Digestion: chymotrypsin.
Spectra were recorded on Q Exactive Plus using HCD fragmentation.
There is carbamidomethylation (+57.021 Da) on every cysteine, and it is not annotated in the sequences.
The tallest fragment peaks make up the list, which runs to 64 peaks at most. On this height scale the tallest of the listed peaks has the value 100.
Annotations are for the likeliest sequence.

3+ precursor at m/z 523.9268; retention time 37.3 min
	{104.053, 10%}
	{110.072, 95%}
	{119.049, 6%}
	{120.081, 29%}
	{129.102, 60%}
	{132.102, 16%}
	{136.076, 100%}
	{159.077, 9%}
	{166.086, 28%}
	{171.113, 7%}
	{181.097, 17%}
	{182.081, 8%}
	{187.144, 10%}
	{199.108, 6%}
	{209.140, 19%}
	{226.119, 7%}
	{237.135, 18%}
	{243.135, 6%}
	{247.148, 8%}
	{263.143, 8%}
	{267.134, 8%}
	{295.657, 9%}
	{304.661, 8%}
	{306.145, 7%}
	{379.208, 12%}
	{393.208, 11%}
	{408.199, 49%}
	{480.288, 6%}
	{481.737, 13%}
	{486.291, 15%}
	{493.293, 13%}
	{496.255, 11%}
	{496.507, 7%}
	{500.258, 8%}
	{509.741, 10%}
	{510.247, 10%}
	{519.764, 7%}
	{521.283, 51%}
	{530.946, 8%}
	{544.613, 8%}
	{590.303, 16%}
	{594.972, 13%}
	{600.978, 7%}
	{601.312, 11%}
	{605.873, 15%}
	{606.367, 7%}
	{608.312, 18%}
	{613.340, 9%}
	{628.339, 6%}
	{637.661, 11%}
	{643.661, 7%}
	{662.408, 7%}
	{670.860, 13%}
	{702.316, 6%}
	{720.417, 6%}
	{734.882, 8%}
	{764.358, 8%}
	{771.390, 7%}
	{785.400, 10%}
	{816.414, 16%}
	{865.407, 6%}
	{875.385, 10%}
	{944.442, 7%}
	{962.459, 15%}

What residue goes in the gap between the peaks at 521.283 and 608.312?
Spacing 87.029 -> serine (S), residue mass 87.032.

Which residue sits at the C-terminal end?
Leucine or isoleucine, written L/I.

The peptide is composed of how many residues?
Peptide length = 14 residues.

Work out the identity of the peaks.
132.102 [y1 +L], 764.358 [y6], 865.407 [y7 +T], 962.459 [y8 +P], 481.737 [y8++], 237.135 [b2 +HV], 408.199 [b4 +GN], 521.283 [b5 +I], 608.312 [b6 +S], 304.661 [b6++], 243.135 [y2-H2O], 944.442 [y8-H2O], 590.303 [b6-H2O], 295.657 [b6-H2O++], 209.140 [a2], 110.072 [immonium H]

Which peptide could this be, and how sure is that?
HVGNISPTCTNKEL
How sure: 99%

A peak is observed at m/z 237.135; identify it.
Peak at m/z 237.135, assigned b2: the first 2 residues (HV), charge 1+.